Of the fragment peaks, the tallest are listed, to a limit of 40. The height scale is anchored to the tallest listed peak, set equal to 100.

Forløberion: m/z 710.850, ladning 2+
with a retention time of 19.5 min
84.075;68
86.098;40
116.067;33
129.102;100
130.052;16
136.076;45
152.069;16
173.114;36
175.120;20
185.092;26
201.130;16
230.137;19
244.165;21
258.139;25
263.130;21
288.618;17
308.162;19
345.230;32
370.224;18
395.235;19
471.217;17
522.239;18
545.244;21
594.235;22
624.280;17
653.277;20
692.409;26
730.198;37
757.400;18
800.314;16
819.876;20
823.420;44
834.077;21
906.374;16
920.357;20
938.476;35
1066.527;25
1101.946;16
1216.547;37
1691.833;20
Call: [Gln->pyro-Glu]-QDKQDMFSLGIR
Match confidence: high
Chemical formula: C61H97N17O20S
Calculated monoisotopic mass: 1419.6816 Da
Protein: Multiple inositol polyphosphate phosphatase 1 (LOC724619, A0A7M7MSW0)
Measured neutral mass: 1419.685 Da
Stretches of unproven order: Q1-K3, F7-L9, G10-I11
What each peak is:
84.075;68 <?>
86.098;40 <immonium L/I>
116.067;33 <?>
129.102;100 <?>
130.052;16 <?>
136.076;45 <?>
152.069;16 <?>
173.114;36 <?>
175.120;20 <y1>
185.092;26 <?>
201.130;16 <?>
230.137;19 <?>
244.165;21 <?>
258.139;25 <?>
263.130;21 <?>
288.618;17 <?>
308.162;19 <?>
345.230;32 <y3>
370.224;18 <?>
395.235;19 <?>
471.217;17 <?>
522.239;18 <?>
545.244;21 <?>
594.235;22 <?>
624.280;17 <?>
653.277;20 <?>
692.409;26 <y6>
730.198;37 <?>
757.400;18 <?>
800.314;16 <?>
819.876;20 <?>
823.420;44 <y7>
834.077;21 <?>
906.374;16 <?>
920.357;20 <?>
938.476;35 <y8>
1066.527;25 <y9>
1101.946;16 <?>
1216.547;37 <?>
1691.833;20 <?>

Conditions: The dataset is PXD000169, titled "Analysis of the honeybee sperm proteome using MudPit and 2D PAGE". organism=Apis mellifera. Recorded for this sample: material: sperm; time: adult male, 2-3 weeks after emergence; method: MudPIT, strong cation exchange then C18, Agilent QTOF. Enzyme used for proteolysis: trypsin.